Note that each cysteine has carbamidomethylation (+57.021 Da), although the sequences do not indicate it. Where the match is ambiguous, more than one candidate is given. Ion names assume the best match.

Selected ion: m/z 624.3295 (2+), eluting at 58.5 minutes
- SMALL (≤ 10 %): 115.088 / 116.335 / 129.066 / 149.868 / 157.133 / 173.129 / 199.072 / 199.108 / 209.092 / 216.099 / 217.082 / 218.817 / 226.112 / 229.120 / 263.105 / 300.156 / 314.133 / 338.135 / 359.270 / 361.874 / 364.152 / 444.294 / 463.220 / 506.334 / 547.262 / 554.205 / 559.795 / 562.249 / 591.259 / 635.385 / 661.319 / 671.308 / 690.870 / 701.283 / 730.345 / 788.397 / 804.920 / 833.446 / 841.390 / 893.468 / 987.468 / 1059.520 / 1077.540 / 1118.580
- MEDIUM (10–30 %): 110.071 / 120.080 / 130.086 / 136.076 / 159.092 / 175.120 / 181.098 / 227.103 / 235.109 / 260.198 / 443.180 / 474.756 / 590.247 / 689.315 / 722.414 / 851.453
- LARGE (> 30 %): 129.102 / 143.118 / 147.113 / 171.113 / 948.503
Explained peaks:
| m/z | ion |
|---|---|
| 147.113 | y1 +K |
| 260.198 | y2 +I |
| 359.270 | y3 +V |
| 506.334 | y4 +F |
| 635.385 | y5 +E |
| 722.414 | y6 +S |
| 851.453 | y7 +E |
| 948.503 | y8 +P |
| 474.756 | y8++ |
| 1077.540 | y9 +E |
| 171.113 | b2 +AV |
| 300.156 | b3 +E |
| 129.102 | y1-H2O |
| 130.086 | y1-NH3 |
| 833.446 | y7-H2O |
| 1059.520 | y9-H2O |
| 143.118 | a2 |
| 199.072 | int. ES-H2O |
| 199.108 | int. EP-CO |
| 209.092 | int. EP-H2O |
| 217.082 | int. ES |
| 227.103 | int. EP |
| 229.120 | int. VE |
| 314.133 | int. PES |
| 364.152 | int. SEF |
| 443.180 | int. EPES |
| 463.220 | int. SEFV |
| 590.247 | int. PESEF |
| 689.315 | int. PESEFV |
| 120.080 | F immonium |
Proposed peptide: AVEPESEFVIK
Posterior probability: 0.99
PTMs: none | Calculated mass: 1246.6445 Da | Precursor error: -0.1 ppm | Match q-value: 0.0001 | Protein match: Cadherin-19 (CDH19, Q9H159) | Measured neutral mass: 1246.644 Da

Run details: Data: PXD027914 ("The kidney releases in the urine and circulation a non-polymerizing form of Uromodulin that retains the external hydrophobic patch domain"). The sample material stems from Homo sapiens. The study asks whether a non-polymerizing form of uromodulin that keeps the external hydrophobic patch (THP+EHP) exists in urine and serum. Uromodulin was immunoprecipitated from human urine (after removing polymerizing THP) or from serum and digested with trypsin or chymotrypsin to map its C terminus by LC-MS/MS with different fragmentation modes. Conditions of this sample: material: urine; method: Orbitrap Exploris 480, FAIMS 3 compensation voltages, 180 min gradient. Proteins were proteolysed with trypsin. Which fragmentation method? HCD.